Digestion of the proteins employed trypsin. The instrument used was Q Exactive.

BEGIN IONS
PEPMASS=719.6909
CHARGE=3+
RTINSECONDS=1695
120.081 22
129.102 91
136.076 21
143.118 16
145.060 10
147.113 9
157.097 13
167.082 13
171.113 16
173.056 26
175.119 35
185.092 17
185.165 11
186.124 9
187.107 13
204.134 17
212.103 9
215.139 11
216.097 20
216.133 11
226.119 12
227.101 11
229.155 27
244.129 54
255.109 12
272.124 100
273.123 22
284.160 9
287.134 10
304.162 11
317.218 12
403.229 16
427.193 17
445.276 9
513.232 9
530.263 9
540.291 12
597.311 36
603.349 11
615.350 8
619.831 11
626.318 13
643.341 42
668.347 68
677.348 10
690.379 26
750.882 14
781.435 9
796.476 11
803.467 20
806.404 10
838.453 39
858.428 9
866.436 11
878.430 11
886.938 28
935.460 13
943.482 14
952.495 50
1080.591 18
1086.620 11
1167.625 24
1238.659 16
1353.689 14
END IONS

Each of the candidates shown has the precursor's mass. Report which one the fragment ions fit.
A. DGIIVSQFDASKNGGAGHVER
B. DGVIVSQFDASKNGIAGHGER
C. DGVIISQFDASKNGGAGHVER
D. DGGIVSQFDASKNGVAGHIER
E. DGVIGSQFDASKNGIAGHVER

Answer E: DGVIGSQFDASKNGIAGHVER. Ion matches (b and y): 7 for A, 6 for B, 10 for C, 14 for D and 21 for E.

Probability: 0.99
Fragment ions:
120.081  Imm-F
129.102  GV-CO internal
143.118  IG-CO internal
145.060  a(2)+
157.097  GV internal
171.113  IG internal
173.056  b(2)+
175.119  y(1)+
216.097  SQ internal
216.133  SK internal
244.129  a(3)+
272.124  b(3)+
287.134  y(2)-NH3+
304.162  y(2)+
403.229  y(3)+
540.291  y(4)+
597.311  y(5)+
619.831  y(12)++
668.347  y(6)+
677.348  y(13)++
750.882  y(14)++
781.435  y(7)+
806.404  y(15)-NH3++
838.453  y(8)+
858.428  y(16)++
878.430  y(17)-NH3++
886.938  y(17)++
943.482  y(18)++
952.495  y(9)+
1080.591  y(10)+
1167.625  y(11)+
1238.659  y(12)+
1353.689  y(13)+